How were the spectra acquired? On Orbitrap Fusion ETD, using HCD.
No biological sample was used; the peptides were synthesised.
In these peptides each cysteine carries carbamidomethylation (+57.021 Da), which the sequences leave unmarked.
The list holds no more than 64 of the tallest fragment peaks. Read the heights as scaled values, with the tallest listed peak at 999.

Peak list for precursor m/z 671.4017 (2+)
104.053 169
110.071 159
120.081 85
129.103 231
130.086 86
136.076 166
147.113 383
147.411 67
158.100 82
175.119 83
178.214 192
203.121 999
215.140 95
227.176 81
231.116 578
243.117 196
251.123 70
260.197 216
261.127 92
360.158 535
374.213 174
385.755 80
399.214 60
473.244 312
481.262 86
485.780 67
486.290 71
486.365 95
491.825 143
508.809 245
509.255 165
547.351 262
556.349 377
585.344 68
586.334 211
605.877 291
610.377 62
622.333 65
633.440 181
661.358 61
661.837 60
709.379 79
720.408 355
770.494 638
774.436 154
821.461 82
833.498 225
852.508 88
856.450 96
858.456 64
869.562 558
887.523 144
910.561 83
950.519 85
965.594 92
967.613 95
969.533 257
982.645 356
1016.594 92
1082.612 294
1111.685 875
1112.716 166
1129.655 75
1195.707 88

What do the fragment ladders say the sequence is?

The precursor ion (m/z 671.4017, charge 2+) has a neutral mass of 1340.789 Da.

y ladder from the C-terminus, baseline water + proton = 19.018:
y1 147.113: +128.095 = K
y2 260.197: +113.084 = L/I
y4 486.365: +226.168 = a gap consistent with L/I + L/I
y5 633.440: +147.075 = F
y6 770.494: +137.054 = H
y7 869.562: +99.068 = V
y8 982.645: +113.083 = L/I
y9 1111.685: +129.040 = E
Remainder from the last y ion to MH+: 230.11 = a gap that could be M + V

The b series goes from the N-terminus, and its starting value is a proton (1.007):
b2 231.116: +230.109 = a gap that could be E + T, or M + V
b3 360.158: +129.042 = E
b4 473.244: +113.086 = L/I
b6 709.379: +236.135 = a gap that could be H + V
b7 856.450: +147.071 = F
b8 969.533: +113.083 = L/I
b9 1082.612: +113.079 = L/I
b10 1195.707: +113.095 = L/I
Subtracting water and the last b ion from MH+: 128.08 = K

Sequence with mass gaps: [230.109 Da]ELVHFLLLK. Leu and Ile weigh the same, so both are written L.

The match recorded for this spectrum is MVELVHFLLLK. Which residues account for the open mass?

MV accounts for the 230.109 gap (calc. 230.109).
Total: 1340.789 Da calculated, 1340.789 Da from the precursor.

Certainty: very strong, 99%
Explained peaks:
M immonium 104.05
H immonium 110.07
F immonium 120.08
y1-18 129.10
y1-17 130.09
y1 147.11
a2 203.12
int. LL 227.18
b2 231.12
y2 260.20
b3 360.16
y6^2 385.76
b4 473.24
y4 486.37
y8^2 491.83
y9-18^2 547.35
y9^2 556.35
y10^2 605.88
y5 633.44
b6 709.38
y6 770.49
b7 856.45
y7 869.56
b8 969.53
y8 982.65
b9 1082.61
y9 1111.69
b10 1195.71
Likely co-fragmented peptide: VNLELLLTNADK, charge 2, m/z 671.88; its peaks: y6 661.36, y7 774.44, y8 887.52, y10 1129.66